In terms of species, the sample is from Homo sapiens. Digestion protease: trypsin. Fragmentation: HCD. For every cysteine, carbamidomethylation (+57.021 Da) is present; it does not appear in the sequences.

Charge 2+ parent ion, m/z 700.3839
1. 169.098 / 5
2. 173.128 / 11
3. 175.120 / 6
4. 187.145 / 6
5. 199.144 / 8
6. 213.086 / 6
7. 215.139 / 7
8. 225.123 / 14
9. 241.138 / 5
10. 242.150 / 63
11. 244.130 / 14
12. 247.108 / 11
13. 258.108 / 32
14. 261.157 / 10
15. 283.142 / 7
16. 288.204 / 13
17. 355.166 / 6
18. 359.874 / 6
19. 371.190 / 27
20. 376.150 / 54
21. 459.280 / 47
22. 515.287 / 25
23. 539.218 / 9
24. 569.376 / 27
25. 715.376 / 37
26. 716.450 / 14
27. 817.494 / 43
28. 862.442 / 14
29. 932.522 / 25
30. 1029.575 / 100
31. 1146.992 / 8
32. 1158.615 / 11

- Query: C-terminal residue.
  Arginine, written R.

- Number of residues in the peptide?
  The peptide is 12 residues long.

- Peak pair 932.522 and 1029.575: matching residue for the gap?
  Measured gap 97.053 versus residue mass 97.053: a match to proline (P).

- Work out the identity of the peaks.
  * 175.12 = y(1) +R
* 288.20 = y(2) +L
* 569.38 = y(5) +PAI
* 716.45 = y(6) +F
* 817.49 = y(7) +T
* 932.52 = y(8) +N[Deamidated]
* 1029.58 = y(9) +P
* 515.29 = y(9) 2+
* 1158.62 = y(10) +E
* 242.15 = b(2) +IQ
* 371.19 = b(3) +E
* 225.12 = b(2)-NH3
* 169.10 = int PA
* 213.09 = int PN[Deamidated]
* 258.11 = int QE

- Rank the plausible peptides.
  IQEPN[Deamidated]TFPAILR
Est. probability: 0.99

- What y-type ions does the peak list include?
  y1, y2, y5, y6, y7, y8, y9 and y10.

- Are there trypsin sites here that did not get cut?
  None.

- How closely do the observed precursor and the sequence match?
  Compared with the calculated m/z (700.3826), the error amounts to +1.8 ppm.

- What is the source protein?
  N-acetylglucosamine-6-sulfatase (GNS, P15586), residues 126 to 137.